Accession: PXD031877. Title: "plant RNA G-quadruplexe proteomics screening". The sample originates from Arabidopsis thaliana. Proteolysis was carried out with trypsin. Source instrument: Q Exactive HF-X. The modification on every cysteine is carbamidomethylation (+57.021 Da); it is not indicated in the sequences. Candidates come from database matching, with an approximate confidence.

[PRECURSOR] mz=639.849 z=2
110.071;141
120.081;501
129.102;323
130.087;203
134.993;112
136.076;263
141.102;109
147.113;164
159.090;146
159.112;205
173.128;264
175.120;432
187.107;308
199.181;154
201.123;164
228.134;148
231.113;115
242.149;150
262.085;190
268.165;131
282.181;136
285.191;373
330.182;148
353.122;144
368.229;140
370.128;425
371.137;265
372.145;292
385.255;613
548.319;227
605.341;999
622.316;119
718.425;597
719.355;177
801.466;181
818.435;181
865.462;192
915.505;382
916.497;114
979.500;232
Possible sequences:
- VSLNM(+15.99)LGYPLR (99%)
Modified residues: oxidation on M5 | Molecular formula: C57H95N15O16S | Monoisotopic mass: 1277.6802 Da | Bond coverage: 8 of 10 | From protein: Zinc finger CCCH domain-containing protein 33 (ZFN1, Q8GXX7) | Residues: 121-131 | Organism: Arabidopsis thaliana
Peak assignments:
136.08,Y immonium
159.11,a2
173.13,SL-CO internal
175.12,y1
187.11,b2
201.12,SL internal
228.13,LN internal
262.09,NM(+15.99) internal
282.18,b3-H2O
368.23,y3-NH3
385.26,y3
548.32,y4
605.34,y5
718.43,y6
801.47,y7-CH4SO
865.46,y7
915.51,y8-CH4SO
979.50,y8